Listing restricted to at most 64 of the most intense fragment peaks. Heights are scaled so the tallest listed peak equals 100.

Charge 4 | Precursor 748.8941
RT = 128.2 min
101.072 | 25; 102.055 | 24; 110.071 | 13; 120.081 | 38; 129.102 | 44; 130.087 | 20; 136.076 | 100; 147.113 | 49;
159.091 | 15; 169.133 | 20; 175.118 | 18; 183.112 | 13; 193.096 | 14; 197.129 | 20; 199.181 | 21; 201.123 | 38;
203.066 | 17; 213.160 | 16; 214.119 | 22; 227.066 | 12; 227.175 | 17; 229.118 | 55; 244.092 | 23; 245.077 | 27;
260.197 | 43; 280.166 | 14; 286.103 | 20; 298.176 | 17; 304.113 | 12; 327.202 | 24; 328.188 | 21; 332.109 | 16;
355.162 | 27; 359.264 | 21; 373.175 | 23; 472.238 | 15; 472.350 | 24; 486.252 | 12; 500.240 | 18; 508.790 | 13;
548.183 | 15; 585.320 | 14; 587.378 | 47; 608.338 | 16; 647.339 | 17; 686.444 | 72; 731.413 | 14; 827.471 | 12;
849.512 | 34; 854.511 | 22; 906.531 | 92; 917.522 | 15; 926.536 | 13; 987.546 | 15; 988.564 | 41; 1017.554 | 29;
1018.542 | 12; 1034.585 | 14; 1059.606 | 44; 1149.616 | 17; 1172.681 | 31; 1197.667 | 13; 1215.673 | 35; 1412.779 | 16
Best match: IDGSLVIRPYTPVTSDEDQGYVDLVIK
Conf.: 99%
Modifications: none
Intensity explained: 71%
Bonds covered: 16 of 26
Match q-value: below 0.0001
Protein's organism: Mus musculus
Precursor neutral mass: 2991.547 Da
Stretches of unproven order: I1-D2, G3-S4, I7-R8, P9-T11, P12-E17
What each peak is: 136.076 Y immonium, 906.531 y8, 686.444 y6, 229.118 b2, 147.113 y1, 587.378 y5, 129.102 y1-H2O, 260.197 y2, 201.123 a2, 1215.673 b11, 849.512 y7, 1017.554 y9-NH3, 355.162 b4-H2O, 245.077 int. DE, 101.072 Q immonium, 102.055 E immonium, 472.350 y4, 373.175 b4, 244.092 int. DQ, 854.511 b8, 328.188 int. VDL, 359.264 y3, 130.087 y1-NH3, 286.103 int. TSD-H2O, 197.129 int. PV, 169.133 int. PV-CO, 298.176 int. TPV, 203.066 int. SD, 1149.616 y10, 608.338 b11 2+, 213.160 int. LV, 332.109 int. SDE, 585.320 b6, 1034.585 y9, 280.166 int. TPV-H2O, 1197.667 b11-H2O, 508.790 y9-H2O 2+, 227.066 int. DE-H2O, 304.113 int. TSD, 486.252 b5

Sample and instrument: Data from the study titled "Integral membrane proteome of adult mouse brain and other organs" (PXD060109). The analysed material came from Mus musculus. Sample details: genotype: wild type; material: spleen; extract: integral membrane fraction (carbonate-extracted); time: adult. Digestion was done with trypsin.